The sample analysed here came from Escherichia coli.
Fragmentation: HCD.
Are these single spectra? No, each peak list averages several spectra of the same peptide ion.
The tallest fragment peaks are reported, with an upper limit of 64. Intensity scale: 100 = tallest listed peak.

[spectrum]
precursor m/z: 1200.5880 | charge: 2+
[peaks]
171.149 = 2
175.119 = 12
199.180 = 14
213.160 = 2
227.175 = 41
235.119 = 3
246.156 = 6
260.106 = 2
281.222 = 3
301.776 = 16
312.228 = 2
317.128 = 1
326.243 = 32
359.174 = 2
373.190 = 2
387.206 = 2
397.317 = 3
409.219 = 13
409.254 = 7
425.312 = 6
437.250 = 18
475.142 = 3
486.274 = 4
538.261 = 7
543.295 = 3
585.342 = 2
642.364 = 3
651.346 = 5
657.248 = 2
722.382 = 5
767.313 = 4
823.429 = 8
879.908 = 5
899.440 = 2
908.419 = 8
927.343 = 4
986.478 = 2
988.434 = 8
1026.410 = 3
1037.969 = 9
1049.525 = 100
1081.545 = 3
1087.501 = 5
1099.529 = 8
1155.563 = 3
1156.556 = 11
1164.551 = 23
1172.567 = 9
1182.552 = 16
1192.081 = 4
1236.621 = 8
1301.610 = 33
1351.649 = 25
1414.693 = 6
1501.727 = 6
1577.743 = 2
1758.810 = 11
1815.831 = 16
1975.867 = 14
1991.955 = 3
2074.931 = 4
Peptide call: LLVVC(cam)GPC(cam)SIHDPETALEYAR
Match probability: 99%
Runners-up: -
Monoisotopic mass: 2399.1614 Da
Bonds covered: 17 of 20
Organism: Escherichia coli
Order taken from the database: P7-C8, P13-E14
Peak identities: 175.119: y1, 199.180: a2, 213.160: LV internal, 227.175: b2, 246.156: y2, 260.106: VC(cam) internal, 312.228: LVV internal, 317.128: VC(cam)G internal, 326.243: b3, 359.174: VVC(cam) internal, 397.317: a4, 409.219: y3, 425.312: b4, 475.142: C(cam)GPC(cam) internal, 538.261: y4, 585.342: b5, 642.364: b6, 651.346: y5, 722.382: y6, 823.429: y7, 879.908: y15++, 899.440: b8, 908.419: y16++, 986.478: b9, 988.434: y17++, 1037.969: y18++, 1049.525: y9, 1081.545: b10-H2O, 1087.501: y19++, 1164.551: y10, 1192.081: precursor-NH3++, 1236.621: b11, 1301.610: y11, 1351.649: b12, 1414.693: y12, 1501.727: y13, 1577.743: b14, 1758.810: y15, 1815.831: y16, 1975.867: y17, 1991.955: b18, 2074.931: y18